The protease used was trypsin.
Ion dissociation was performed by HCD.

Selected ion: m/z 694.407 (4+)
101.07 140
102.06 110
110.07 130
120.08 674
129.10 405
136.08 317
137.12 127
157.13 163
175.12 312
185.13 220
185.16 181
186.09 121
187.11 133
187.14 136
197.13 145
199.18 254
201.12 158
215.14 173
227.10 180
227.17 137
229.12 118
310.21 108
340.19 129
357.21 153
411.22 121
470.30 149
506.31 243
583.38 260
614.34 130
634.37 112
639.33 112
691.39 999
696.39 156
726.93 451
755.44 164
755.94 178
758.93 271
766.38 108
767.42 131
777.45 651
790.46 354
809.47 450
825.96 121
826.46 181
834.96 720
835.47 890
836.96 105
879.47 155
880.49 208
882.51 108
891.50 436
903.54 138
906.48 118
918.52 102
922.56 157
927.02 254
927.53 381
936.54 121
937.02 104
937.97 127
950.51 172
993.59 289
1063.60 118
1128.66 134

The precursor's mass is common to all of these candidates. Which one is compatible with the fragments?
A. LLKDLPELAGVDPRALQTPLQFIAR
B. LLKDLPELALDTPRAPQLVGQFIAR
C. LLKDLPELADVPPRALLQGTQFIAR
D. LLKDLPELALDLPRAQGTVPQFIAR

LLKDLPELALDTPRAPQLVGQFIAR, choice B. The counts of b and y ions that match are 12 for A, 19 for B, 11 for C and 13 for D.

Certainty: 0.99
Assigned peaks: 175.12 = y1 | 506.31 = y4 | 634.37 = y5 | 691.39 = y6 | 790.46 = y7 | 903.54 = y8 | 1128.66 = y10 | 726.93 = y13++ | 777.45 = y14++ | 834.96 = y15++ | 891.50 = y16++ | 927.02 = y17++ | 227.17 = b2 | 470.30 = b4 | 583.38 = b5 | 809.47 = b7 | 922.56 = b8 | 993.59 = b9 | 936.54 = b17++ | 825.96 = y15-H2O++ | 882.51 = y16-H2O++ | 927.53 = b17-H2O++ | 199.18 = a2 | 157.13 = int. LA-CO | 185.13 = int. LA | 186.09 = int. GQ | 227.10 = int. PE | 340.19 = int. LPE | 357.21 = int. LKD | 411.22 = int. PELA | 639.33 = int. PELALD | 101.07 = Q immonium | 102.06 = E immonium | 120.08 = F immonium | 826.46 = y15-H2O++ M+1 | 835.47 = y15++ M+1